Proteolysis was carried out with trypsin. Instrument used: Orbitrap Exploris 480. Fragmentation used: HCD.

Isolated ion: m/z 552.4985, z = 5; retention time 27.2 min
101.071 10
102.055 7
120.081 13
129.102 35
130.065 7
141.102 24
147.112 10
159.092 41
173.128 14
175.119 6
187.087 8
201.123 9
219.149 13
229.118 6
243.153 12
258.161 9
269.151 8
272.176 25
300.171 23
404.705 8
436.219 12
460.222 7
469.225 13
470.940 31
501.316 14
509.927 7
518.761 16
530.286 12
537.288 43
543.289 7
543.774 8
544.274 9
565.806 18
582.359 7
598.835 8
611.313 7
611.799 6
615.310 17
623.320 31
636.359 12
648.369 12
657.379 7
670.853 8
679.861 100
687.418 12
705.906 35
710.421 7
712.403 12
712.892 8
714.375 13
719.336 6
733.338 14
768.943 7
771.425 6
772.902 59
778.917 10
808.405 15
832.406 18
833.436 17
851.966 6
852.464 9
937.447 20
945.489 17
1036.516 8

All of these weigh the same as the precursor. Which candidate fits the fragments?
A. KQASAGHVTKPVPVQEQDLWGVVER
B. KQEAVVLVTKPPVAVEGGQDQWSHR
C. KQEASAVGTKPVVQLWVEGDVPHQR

KQEASAVGTKPVVQLWVEGDVPHQR, listed as C. Count of matched b and y ions: 2 for A, 1 for B and 18 for C.

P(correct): 0.99
Labelled peaks: [(101.071, "imm(Q)"), (102.055, "imm(E)"), (120.081, "b2-H2O^2"), (159.092, "imm(W)"), (175.119, "y1"), (269.151, "y4^2"), (404.705, "y7^2"), (460.222, "y8-H2O^2"), (469.225, "y8^2"), (518.761, "y9^2"), (537.288, "y4"), (544.274, "b5"), (598.835, "b12^2"), (611.799, "y10^2"), (615.310, "b6"), (636.359, "y5"), (648.369, "b13^2"), (712.403, "b14^2"), (714.375, "b7"), (768.943, "b15^2"), (772.902, "y13-H2O^2"), (808.405, "y7"), (937.447, "y8"), (1036.516, "y9")]